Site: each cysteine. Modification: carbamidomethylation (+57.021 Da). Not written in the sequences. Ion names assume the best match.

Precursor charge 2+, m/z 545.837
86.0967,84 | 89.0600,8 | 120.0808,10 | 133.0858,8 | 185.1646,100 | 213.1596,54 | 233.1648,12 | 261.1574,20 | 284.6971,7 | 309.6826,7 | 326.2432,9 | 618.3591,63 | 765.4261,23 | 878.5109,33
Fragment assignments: 261.1574: y2 +NK, 618.3591: y5 +PFL, 309.6826: y5 2+, 765.4261: y6 +F, 878.5109: y7 +L, 213.1596: b2 +LV, 326.2432: b3 +L, 185.1646: a2, 86.0967: imm L/I, 120.0808: imm F
Candidate sequences:
1. LVLFPFLNK (almost certain)
Modifications: none; Molecular formula: C56H87N11O11; Monoisotopic mass: 1089.6587 Da; Share of listed intensity explained: 92%; Bonds covered: 4 of 8; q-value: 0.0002; From protein: Protein YIF1 (NEZAVI_LOCUS3652, A0A9P0E5Z4); Species: Nezara viridula; Measured neutral mass: 1089.659 Da; Stretches of unproven order: L1-V2, P5-L7, N8-K9

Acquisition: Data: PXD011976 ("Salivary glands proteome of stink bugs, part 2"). organism=Nezara viridula. Conditions of this sample: material: salivary glands; sex and stage: mature female; extract: soluble protein extract, trypsin digest. Protease used: trypsin. Recorded on Q Exactive Plus.